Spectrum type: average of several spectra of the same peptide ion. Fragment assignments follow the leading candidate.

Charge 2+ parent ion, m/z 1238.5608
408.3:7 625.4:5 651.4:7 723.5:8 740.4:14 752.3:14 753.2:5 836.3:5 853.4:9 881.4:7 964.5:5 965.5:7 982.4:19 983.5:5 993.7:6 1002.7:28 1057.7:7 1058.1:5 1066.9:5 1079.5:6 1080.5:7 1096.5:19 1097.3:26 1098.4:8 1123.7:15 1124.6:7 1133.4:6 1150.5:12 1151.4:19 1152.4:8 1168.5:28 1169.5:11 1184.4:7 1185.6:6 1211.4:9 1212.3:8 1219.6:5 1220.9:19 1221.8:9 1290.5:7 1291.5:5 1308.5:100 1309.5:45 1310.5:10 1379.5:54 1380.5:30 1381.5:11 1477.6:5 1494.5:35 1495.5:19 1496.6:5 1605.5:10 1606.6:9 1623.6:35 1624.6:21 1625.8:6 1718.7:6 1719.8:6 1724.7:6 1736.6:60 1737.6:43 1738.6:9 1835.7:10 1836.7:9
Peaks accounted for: 1308.5 (y12+); 1736.6 (y16+); 1379.5 (y13+); 1309.5 (y12+ 13C); 1737.6 (y16+ 13C); 1623.6 (y15+); 1494.5 (y14+); 1002.7 (y19++); 1168.5 (b11+); 1097.3 (b10+); 1624.6 (y15+ 13C); 982.4 (y9+ or b9+); 1151.4 (b11-NH3+); 1495.5 (y14+ 13C); 1096.5 (y10+); 1123.7 (y21++); 740.4 (b7+); 752.3 (y7+); 1150.5 (b11-H2O+); 1169.5 (b11+ 13C); 1605.5 (y15-H2O+); 1835.7 (y17+); 853.4 (b8+); 1211.4 (y11+); 1836.7 (y17+ 13C); 1152.4 (b11-NH3+ 13C); 1098.4 (b10+ 13C); 1212.3 (y11+ 13C); 1290.5 (y12-H2O+); 881.4 (y8+); 965.5 (b9-NH3+); 1080.5 (b10-NH3+); 408.3 (y3+); 651.4 (y6+); 1719.8 (y16-H2O+ 13C); 1724.7 (b16+); 1718.7 (y16-H2O+); 1079.5 (b10-H2O+); 836.3 (b8-NH3+); 1066.9 (y20++); 753.2 (y7+ 13C)
Call: TENQPAVLEDAPDNTETGSVC[Carbamidomethyl]TK, very strong
Modified residues: carbamidomethylation on C21
Intensity explained: 80%
Cleavages seen: 15 of 22
Taxon: Rattus norvegicus
Order taken from the database: T1-E2, P5-A6, N14-T15, G18-V20, C21-K23

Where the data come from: Origin (species): Rattus norvegicus. Fragmentation was carried out by CID. Expect fragment mass errors of up to 0.5 m/z.